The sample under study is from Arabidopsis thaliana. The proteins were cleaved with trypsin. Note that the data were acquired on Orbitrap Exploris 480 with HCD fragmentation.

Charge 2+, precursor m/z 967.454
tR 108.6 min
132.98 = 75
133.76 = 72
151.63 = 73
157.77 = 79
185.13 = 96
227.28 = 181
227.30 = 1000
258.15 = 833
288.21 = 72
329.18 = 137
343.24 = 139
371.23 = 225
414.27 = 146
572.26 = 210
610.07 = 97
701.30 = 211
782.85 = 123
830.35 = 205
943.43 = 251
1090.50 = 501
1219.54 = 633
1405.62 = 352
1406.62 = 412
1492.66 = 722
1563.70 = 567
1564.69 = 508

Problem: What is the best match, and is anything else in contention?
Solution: SGLLASWEFLEEHMER
Assignment confidence: 90%
Other possibilities: none close

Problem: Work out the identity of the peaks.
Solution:
258.15 b3
1492.66 y11
1219.54 y9
1563.70 y12
1090.50 y8
1406.62 y10 isotope
1405.62 y10
943.43 y7
371.23 b4
701.30 y5
572.26 y4
830.35 y6
343.24 a4
185.13 int LA